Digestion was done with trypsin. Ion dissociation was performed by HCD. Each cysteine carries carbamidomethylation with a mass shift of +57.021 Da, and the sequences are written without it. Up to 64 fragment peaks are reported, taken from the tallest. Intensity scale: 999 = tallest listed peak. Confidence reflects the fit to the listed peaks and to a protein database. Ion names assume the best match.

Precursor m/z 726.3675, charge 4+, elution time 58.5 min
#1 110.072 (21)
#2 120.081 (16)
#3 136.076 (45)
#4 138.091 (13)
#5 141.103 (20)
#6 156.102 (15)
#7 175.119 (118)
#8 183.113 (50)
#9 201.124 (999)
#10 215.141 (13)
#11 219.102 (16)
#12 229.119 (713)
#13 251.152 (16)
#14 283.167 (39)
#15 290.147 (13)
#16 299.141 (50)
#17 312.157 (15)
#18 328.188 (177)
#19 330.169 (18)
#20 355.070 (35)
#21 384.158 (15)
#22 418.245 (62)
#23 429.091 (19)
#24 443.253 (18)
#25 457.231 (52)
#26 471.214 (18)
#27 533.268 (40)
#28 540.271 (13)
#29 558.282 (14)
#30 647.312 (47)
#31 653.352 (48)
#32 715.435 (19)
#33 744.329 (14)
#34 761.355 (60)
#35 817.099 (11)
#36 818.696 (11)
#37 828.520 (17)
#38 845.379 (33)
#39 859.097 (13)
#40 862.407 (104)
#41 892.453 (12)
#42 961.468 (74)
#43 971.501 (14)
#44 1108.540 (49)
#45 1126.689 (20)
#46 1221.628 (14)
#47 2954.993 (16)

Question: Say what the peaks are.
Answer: y1+ +R (175.119) | y2+ +D (290.147) | y3+ +K (418.245) | y4+ +D (533.268) | y5+ +N (647.312) | y6+ +N (761.355) | y7+ +T (862.407) | y8+ +V (961.468) | y9+ +F (1108.540) | y10+ +L (1221.628) | y21+++ (859.097) | b2+ +DL (229.119) | b3+ +V (328.188) | b4+ +E (457.231) | b5+ +T (558.282) | b16++ (971.501) | y6-NH3+ (744.329) | y7-NH3+ (845.379) | b5-H2O+ (540.271) | b6-H2O+ (653.352) | a2+ (201.124) | int. TL (215.141) | int. LH (251.152) | int. VET-H2O (312.157) | int. VET (330.169) | int. LVET (443.253) | Imm-H (110.072) | Imm-F (120.081) | Imm-Y (136.076)

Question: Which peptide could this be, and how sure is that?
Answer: DLVETLLHEM(ox)IHAYLFVTNNDKDR, 99%

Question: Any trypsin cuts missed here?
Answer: Missed sites: 1, after K22.

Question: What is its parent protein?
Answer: DNA-dependent metalloprotease SPRTN (SPRTN, Q9H040), residues 104 to 127.

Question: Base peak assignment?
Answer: m/z 201.124 is a2+: the first 2 residues (DL), charge 1+, minus CO.